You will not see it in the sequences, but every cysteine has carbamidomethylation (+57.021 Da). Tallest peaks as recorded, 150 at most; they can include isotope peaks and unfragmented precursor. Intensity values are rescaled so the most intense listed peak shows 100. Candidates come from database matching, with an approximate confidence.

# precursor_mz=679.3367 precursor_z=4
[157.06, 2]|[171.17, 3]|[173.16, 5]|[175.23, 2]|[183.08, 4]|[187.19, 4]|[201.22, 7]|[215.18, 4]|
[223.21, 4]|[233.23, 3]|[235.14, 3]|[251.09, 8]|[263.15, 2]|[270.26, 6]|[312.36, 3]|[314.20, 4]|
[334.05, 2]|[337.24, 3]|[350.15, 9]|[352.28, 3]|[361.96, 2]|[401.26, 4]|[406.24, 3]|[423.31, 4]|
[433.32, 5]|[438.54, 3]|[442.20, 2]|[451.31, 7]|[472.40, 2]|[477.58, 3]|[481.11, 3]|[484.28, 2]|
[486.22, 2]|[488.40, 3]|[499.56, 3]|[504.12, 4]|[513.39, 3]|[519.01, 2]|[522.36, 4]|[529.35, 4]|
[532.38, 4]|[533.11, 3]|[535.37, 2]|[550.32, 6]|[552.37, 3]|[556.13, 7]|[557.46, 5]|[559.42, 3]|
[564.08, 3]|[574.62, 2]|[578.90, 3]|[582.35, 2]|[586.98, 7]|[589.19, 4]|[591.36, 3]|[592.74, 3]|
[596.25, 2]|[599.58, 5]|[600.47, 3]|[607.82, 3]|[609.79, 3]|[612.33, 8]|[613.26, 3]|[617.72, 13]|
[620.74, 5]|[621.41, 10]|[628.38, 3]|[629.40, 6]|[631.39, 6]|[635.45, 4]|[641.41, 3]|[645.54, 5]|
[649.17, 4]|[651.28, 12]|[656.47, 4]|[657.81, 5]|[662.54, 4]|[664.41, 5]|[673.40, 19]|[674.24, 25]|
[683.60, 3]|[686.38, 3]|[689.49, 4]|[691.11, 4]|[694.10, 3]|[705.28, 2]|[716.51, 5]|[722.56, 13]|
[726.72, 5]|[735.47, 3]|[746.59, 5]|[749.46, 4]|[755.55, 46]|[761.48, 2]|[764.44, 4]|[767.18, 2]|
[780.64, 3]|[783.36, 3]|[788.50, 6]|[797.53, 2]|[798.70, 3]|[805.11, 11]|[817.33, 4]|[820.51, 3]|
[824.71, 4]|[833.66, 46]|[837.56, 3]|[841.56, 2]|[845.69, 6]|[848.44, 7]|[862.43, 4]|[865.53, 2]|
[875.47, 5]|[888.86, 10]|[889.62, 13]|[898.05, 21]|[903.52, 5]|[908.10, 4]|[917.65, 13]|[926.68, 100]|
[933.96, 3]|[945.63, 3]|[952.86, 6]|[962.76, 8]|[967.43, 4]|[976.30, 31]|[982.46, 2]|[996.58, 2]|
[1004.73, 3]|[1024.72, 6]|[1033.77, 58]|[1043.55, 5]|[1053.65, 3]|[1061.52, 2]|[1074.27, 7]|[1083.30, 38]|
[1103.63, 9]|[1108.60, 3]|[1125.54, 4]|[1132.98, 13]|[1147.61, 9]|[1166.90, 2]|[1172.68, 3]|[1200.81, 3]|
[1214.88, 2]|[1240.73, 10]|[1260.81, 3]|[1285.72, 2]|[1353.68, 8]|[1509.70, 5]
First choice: VTSYVVDVGEGVGVLHAEDDGSPKER [very high, 99%]
Chemical formula: C116H184N32O43; Monoisotopic mass: 2713.3195 Da; Bond coverage: 18 of 25; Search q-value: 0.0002; Neutral mass: 2713.318 Da; Order not shown by the fragments: V1-T2, S3-Y4, G13-V14, A17-E18, G21-S22, P23-E25
Interpreted peaks: [(175.23, "y1"), (529.35, "y4"), (673.40, "y6"), (788.50, "y7"), (903.52, "y8"), (1103.63, "y10"), (1240.73, "y11"), (1353.68, "y12"), (1509.70, "y14"), (755.55, "y14++"), (805.11, "y15++"), (833.66, "y16++"), (898.05, "y17++"), (926.68, "y18++"), (976.30, "y19++"), (651.28, "y19+++"), (1033.77, "y20++"), (1083.30, "y21++"), (722.56, "y21+++"), (201.22, "b2"), (451.31, "b4"), (550.32, "b5"), (764.44, "b7"), (888.86, "y17-H2O++"), (917.65, "y18-H2O++"), (1132.98, "y22++ or b23-H2O++")]

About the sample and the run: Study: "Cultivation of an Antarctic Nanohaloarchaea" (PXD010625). Sample details: run type: fraction series; organism: Candidatus Nanohaloarchaeum antarcticus with Halorubrum lacusprofundi (enrichment co-culture); material: cells (whole cell protein extract); extract: SDS-PAGE gel slice, in-gel trypsin digest; fraction: gel slice 95-175 kDa. Peptides were produced with trypsin as the protease. Instrument: Orbitrap Fusion Lumos. The fragment scans are low resolution (about ±0.5 m/z).